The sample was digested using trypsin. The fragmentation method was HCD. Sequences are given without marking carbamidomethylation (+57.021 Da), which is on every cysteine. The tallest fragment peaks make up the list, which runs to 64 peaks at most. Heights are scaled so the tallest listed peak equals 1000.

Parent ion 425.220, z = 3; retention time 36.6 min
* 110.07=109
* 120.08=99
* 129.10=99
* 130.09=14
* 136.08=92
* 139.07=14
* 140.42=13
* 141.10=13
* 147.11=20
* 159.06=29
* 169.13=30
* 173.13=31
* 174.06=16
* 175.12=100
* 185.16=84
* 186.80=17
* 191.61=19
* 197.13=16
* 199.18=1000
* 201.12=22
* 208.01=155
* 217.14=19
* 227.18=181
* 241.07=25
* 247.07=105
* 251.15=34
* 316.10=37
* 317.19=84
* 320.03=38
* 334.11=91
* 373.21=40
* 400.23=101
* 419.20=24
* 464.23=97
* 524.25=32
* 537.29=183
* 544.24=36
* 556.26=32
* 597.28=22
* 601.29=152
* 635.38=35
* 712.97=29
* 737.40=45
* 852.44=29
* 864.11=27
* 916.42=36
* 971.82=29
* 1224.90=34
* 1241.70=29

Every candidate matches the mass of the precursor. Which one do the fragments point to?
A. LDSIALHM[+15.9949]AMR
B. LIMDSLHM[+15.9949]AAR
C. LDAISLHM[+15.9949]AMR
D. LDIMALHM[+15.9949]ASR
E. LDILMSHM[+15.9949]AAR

Option B.

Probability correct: 98%
Annotated peaks:
175.12: y1 +R
317.19: y3 +AA
464.23: y4 +M[+15.9949]
601.29: y5 +H
916.42: y8 +DSL
524.25: y9²⁺ +M
227.18: b2 +LI
400.23: y4-CH4SO
537.29: y5-CH4SO
737.40: y7-CH4SO
199.18: a2
173.13: int SL-CO
201.12: int SL
247.07: int MD
251.15: int LH
316.10: int MDS-H2O
334.11: int MDS
110.07: immonium H